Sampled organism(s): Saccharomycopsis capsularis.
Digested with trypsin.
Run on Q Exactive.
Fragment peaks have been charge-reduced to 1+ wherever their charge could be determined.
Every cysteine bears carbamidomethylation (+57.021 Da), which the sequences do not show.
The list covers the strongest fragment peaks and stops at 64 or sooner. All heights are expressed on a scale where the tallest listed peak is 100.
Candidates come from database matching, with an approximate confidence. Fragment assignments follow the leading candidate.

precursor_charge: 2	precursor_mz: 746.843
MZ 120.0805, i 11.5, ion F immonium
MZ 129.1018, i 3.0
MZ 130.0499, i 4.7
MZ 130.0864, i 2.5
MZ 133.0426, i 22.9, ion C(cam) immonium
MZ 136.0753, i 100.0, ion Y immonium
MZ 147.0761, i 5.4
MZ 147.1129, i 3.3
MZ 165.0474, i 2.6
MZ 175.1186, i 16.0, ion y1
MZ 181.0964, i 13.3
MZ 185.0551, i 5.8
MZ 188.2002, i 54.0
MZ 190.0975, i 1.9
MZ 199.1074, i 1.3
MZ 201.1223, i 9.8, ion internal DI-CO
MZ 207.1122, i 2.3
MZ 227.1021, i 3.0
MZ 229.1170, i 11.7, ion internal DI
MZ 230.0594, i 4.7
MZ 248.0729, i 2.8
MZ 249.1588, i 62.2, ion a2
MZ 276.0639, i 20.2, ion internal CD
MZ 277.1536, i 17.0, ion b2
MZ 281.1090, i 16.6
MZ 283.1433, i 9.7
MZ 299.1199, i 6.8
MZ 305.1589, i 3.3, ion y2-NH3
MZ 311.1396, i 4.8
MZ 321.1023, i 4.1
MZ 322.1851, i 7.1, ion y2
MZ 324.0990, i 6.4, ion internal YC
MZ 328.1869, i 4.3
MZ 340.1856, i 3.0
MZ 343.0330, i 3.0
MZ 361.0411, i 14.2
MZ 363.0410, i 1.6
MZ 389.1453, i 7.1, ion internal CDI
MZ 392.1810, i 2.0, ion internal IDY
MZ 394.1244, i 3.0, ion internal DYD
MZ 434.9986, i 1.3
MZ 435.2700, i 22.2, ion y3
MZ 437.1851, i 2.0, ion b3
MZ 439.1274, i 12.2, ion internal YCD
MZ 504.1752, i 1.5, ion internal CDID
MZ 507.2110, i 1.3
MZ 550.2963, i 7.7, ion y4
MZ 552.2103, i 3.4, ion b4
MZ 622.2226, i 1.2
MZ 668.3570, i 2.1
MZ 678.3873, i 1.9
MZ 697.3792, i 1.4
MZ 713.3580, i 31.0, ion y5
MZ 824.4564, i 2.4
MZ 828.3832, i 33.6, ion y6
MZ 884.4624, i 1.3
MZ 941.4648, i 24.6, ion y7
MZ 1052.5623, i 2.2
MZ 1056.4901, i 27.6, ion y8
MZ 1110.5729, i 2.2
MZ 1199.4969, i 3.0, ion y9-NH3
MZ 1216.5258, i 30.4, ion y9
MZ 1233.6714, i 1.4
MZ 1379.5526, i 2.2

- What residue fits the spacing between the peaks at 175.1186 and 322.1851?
  Spacing 147.0665 -> phenylalanine (F), residue mass 147.0684.

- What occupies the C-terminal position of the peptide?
  Arginine, written R.

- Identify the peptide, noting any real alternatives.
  {"IYCDIDYDIFR": 0.99}

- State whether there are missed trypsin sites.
  No, none.